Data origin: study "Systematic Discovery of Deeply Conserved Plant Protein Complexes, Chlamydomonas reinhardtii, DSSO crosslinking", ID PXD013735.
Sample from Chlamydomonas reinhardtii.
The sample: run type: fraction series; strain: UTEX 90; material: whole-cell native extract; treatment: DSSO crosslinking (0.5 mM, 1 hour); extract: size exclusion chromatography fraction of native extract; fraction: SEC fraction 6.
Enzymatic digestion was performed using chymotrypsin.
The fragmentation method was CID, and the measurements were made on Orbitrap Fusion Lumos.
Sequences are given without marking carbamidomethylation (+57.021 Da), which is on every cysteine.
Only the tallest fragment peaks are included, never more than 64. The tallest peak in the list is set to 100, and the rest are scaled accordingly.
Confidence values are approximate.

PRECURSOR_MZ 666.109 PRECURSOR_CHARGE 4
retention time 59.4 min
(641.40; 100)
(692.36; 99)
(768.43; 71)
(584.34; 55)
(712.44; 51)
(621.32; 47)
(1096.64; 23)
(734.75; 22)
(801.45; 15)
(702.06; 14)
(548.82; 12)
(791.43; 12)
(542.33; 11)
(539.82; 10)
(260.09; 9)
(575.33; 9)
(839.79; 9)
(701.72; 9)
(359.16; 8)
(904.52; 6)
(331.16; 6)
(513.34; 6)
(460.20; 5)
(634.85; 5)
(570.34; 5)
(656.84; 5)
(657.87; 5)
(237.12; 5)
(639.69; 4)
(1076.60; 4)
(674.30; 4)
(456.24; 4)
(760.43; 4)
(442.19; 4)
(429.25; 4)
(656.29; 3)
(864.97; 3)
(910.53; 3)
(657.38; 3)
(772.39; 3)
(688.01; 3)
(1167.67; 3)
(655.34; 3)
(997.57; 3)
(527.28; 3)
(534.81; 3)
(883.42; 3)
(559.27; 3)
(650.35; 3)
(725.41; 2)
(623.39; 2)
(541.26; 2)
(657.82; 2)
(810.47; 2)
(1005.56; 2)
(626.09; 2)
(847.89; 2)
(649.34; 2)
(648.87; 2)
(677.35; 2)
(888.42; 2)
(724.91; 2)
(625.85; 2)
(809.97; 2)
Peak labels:
m/z 768.43: y23+++
m/z 734.75: y22+++
m/z 801.45: y24+++
m/z 702.06: y21+++ M+1
m/z 260.09: b3+
m/z 839.79: y25+++
m/z 701.72: y21+++
m/z 359.16: b4+
m/z 331.16: a4+
m/z 513.34: y5+
m/z 460.20: b5+
m/z 674.30: b7+
m/z 760.43: y15++
m/z 442.19: b5-H2O+
m/z 656.29: b7-H2O+
m/z 559.27: b6+
m/z 725.41: y14++ M+1
m/z 541.26: b6-H2O+
m/z 810.47: y16++ M+1
m/z 724.91: y14++
m/z 809.97: y16++
Candidate peptides:
- SGDVTVDPSGKVAINTSIHNVGPGVKL (strong, 90%)
Molecular formula: C115H193N33O39; Calculated monoisotopic mass: 2660.4133 Da; Bonds covered: 10 of 26; Source protein: Uncharacterized protein (CHLRE_01g013700v5, A8HPF4); Protein positions: 72-98; Organism: Chlamydomonas reinhardtii; Precursor neutral mass: 2660.407 Da; Residues the ladder does not order: S1-G2, P8-K11, I14-G22, P23-L27